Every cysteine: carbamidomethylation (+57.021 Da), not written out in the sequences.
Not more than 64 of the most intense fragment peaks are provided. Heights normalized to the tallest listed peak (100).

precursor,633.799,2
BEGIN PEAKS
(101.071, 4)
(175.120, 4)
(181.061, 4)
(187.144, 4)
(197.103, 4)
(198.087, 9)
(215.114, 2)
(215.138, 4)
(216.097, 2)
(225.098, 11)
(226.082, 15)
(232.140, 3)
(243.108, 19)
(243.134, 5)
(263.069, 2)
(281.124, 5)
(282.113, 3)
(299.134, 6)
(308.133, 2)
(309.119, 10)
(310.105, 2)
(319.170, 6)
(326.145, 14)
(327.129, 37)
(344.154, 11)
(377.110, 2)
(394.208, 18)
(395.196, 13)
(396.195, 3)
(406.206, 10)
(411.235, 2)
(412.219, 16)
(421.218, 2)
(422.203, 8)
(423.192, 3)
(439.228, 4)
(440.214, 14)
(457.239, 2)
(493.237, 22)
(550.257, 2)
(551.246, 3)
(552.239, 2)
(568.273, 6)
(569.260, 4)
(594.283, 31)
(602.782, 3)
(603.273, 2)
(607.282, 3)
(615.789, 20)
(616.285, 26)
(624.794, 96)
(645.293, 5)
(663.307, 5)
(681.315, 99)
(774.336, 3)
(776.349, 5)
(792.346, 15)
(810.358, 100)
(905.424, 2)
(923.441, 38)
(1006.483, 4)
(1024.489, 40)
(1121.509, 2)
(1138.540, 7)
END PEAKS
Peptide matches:
#1 QNTLESTSSSGR, secure, 99%
Modifications: none; Molecular formula: C48H83N17O23; Matched intensity: 78%; Bond coverage: 11 of 11
Annotated peaks:
ion	m/z
a1	101.071
y1	175.120
int(TL-CO)	187.144
int(NT-H2O)	198.087
a2	215.114
int(TL)	215.138
int(NT)	216.097
b2-H2O	225.098
b2-NH3	226.082
y2	232.140
b2	243.108
int(LE)	243.134
y3	319.170
b3-H2O	326.145
b3-NH3	327.129
b3	344.154
y4	406.206
b4-H2O	439.228
b4-NH3	440.214
b4	457.239
y5	493.237
b5-H2O	568.273
b5-NH3	569.260
y6	594.283
p-H2O^2	624.794
y7-H2O	663.307
y7	681.315
y8-H2O	792.346
y8	810.358
y9-H2O	905.424
y9	923.441
y10-H2O	1006.483
y10	1024.489
y11-NH3	1121.509
y11	1138.540

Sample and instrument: Conditions of this sample: run type: standard. Fragmentation type: HCD. Origin: chemical peptide synthesis.